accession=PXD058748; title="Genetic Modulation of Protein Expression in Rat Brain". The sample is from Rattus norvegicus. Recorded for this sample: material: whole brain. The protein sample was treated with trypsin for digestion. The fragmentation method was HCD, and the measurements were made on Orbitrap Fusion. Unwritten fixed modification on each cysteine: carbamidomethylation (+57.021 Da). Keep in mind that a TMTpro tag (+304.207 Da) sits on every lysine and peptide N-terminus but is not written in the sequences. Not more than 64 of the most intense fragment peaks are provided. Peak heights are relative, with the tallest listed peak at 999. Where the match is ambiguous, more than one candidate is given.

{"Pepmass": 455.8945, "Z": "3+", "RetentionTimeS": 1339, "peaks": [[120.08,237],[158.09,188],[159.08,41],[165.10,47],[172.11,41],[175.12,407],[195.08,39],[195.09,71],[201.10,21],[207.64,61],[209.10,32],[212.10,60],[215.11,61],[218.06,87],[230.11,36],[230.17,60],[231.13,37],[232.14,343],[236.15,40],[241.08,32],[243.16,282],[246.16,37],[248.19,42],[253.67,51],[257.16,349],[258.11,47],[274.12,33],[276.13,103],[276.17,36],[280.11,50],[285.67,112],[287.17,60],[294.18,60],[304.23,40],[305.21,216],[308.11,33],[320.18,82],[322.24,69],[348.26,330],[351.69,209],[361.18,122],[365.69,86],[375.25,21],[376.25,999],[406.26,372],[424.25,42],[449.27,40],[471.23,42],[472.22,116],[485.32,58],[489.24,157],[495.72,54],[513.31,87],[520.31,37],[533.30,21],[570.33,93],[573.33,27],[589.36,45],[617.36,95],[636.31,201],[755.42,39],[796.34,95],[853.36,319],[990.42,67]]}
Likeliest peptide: AHGCFQEGR
Match probability: 99%
PTMs: only the fixed ones
Chemical formula: C51[13C]7H89N17[15N]2O17S
Theoretical neutral mass: 1364.6580 Da
Precursor error: +2.7 ppm
Intensity explained: 70%
Bond coverage: 8 of 8
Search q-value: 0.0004
Species: Rattus norvegicus
Observed mass: 1364.662 Da
Order taken from the database: none
Peaks accounted for: y1 175.12, y2 232.14, y3 361.18, y4 489.24, y5 636.31, y6 796.34, y7 853.36, y8 990.42, y8(2+) 495.72, b1 376.25, b2 513.31, b2(2+) 257.16, b3 570.33, b3(2+) 285.67, b4(2+) 365.69, y1-NH3 158.09, y2-NH3 215.11, y4-H2O 471.23, y4-NH3 472.22, a1 348.26, a2 485.32, internal-HG 195.09, internal-GC 218.06, internal-QE-CO 230.11, internal-QE 258.11, internal-FQ 276.13, internal-CF-CO 280.11, internal-CF 308.11, imm(F) 120.08, intact tag 305.21